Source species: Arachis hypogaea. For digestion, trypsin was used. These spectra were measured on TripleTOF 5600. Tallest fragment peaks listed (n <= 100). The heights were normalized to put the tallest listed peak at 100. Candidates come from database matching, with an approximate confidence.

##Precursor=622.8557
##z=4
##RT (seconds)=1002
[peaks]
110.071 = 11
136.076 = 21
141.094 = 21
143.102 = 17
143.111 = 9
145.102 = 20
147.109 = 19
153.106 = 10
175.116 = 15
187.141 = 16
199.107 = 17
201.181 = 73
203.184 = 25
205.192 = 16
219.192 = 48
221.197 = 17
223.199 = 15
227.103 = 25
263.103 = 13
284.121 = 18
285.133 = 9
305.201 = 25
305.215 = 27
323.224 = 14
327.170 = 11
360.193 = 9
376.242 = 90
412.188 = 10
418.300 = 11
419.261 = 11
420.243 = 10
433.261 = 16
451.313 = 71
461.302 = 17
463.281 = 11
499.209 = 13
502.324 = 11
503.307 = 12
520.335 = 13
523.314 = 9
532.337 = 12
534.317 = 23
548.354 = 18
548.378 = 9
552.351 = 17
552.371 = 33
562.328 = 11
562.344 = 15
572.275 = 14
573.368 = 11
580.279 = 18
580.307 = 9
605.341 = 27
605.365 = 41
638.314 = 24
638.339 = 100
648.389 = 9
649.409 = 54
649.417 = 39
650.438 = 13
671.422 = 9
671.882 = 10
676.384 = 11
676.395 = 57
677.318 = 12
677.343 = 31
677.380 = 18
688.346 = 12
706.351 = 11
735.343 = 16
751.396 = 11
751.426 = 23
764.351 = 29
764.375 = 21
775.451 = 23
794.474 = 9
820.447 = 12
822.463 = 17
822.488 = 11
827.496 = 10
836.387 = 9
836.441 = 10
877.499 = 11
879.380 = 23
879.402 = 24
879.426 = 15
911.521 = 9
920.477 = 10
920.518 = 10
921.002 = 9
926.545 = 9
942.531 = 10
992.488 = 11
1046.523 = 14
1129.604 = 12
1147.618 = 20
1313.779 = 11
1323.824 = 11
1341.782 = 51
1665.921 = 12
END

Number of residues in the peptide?
16 residues.

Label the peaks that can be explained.
b3 at 638.339, b1 at 376.242, y1 at 451.313, b7 at 1341.782, y3 at 649.417, y2 at 552.371, y5-H2O at 775.451, b4 at 751.426, y9 at 1147.618, internal PEG at 284.121, b5 at 822.463, internal PEGAGS at 499.209, y9-H2O at 1129.604, b13^2 at 920.518, b2 at 523.314

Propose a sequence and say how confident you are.
[iTRAQ8plex]-AFDLASK[iTRAQ8plex]PEGAGSPTK[iTRAQ8plex]
Estimated confidence: confident, 99%

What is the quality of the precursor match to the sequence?
Calculated m/z: 622.8598; error: -6.6 ppm.